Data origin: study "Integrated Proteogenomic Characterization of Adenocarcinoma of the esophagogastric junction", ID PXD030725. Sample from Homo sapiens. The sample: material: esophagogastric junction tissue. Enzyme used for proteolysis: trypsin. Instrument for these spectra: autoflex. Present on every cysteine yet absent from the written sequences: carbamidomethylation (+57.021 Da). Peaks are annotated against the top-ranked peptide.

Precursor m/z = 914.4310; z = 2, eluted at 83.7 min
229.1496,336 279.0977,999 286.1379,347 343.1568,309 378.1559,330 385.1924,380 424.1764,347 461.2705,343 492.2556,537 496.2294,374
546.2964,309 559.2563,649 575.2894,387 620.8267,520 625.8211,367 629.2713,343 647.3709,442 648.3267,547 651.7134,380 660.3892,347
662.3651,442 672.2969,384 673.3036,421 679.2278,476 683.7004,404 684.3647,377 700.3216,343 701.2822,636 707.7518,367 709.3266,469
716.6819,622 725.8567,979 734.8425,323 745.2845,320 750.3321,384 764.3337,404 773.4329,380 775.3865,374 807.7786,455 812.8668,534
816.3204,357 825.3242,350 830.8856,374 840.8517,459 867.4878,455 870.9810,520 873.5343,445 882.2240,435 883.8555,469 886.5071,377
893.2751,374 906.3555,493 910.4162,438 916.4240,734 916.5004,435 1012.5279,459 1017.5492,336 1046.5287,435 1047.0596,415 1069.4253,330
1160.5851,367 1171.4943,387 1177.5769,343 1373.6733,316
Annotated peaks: {"b2+": 279.0977, "y11++": 725.8567, "y6+": 773.4329, "y7+": 886.5071, "y12++": 775.3865, "y9+": 1177.5769, "y8+": 1017.5492, "y4+": 546.2964}
Suggested sequence: DYVICCMINIWNVK - 90%
Modified residues: only the fixed ones | Molecular formula: C81H126N20O22S3 | Precursor mass error: -2.4 ppm | Backbone bonds with an ion: 7 of 13 | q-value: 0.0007 | Taxon: Homo sapiens | Residues whose order the peaks leave open: D1-Y2, I4-C5, N9-I10, W11-K14